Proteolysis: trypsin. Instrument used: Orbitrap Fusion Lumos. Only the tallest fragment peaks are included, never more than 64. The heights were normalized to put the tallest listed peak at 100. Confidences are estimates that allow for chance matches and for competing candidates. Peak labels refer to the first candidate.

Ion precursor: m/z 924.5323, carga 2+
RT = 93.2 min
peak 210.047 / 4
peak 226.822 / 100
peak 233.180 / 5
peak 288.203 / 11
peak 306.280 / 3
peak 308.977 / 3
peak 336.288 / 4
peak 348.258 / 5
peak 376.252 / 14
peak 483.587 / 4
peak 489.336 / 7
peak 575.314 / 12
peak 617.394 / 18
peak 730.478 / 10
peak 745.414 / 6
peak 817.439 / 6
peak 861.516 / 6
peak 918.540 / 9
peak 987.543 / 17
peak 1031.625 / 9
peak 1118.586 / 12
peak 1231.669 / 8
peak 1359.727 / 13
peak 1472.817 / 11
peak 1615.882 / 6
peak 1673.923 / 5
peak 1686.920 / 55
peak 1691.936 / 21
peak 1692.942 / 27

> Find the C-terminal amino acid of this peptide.
R, that is, arginine.

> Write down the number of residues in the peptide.
14 residues.

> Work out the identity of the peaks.
288.203: y2
348.258: a1
376.252: b1
489.336: b2
575.314: y5
617.394: b3
730.478: b4
817.439: y7
861.516: b5
918.540: b6
987.543: y9
1031.625: b7
1118.586: y10
1231.669: y11
1359.727: y12
1472.817: y13

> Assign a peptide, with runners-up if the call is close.
[TMTpro]-ALQLMGILESAELR (high)

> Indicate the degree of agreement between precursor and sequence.
The mass error is -0.6 ppm, as the calculated m/z is 924.5328.

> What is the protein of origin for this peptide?
4-hydroxy-tetrahydrodipicolinate synthase (dapA, Q6MRM9), residues 256 to 269.

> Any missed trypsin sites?
It has none.